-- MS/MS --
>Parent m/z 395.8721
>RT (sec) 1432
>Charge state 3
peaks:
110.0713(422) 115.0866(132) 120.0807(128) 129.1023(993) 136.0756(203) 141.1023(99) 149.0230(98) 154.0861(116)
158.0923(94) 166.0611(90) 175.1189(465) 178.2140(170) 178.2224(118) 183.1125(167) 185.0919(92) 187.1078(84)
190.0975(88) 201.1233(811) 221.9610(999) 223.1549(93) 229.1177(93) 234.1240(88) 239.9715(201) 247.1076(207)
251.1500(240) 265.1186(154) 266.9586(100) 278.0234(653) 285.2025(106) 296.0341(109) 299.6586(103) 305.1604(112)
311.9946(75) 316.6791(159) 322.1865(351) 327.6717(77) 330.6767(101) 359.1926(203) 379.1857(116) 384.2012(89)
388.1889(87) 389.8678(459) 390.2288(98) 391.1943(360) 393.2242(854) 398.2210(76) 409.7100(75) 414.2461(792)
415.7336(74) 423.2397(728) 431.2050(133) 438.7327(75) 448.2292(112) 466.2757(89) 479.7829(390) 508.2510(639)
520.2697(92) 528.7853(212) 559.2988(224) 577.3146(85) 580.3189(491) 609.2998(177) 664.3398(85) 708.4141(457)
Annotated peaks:
y1 175.1189
y2 322.1865
y3 393.2242
y4 508.2510
y5 609.2998
y8++ 528.7853
b4 577.3146
y1-NH3 158.0923
y2-NH3 305.1604
y8-NH3++ 520.2697
b3-H2O 431.2050
b4-H2O 559.2988
b5-H2O++ 330.6767
b6-H2O++ 388.1889
a2 265.1186
prec-H2O+++ 389.8678
Imm-F 120.0807
Imm-Y 136.0756
Top candidate: EYRKTDAFR, 99%
Modifications: none; Formula: C52H80N16O16; Precursor mass error: +0.5 ppm; Matched intensity: 29%; Measured neutral mass: 1184.594 Da; Residues whose order the peaks leave open: Y2-K4

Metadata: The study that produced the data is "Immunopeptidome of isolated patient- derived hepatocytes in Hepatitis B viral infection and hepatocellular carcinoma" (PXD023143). The sample derives from Homo sapiens. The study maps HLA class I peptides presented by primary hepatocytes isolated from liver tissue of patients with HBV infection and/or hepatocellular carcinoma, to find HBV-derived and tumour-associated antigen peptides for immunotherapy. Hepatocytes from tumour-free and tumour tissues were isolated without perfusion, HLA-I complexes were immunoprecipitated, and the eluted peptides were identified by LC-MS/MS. No enzymatic digestion preceded the measurement of these peptides. Instrument: Orbitrap Fusion Lumos; fragmentation: HCD.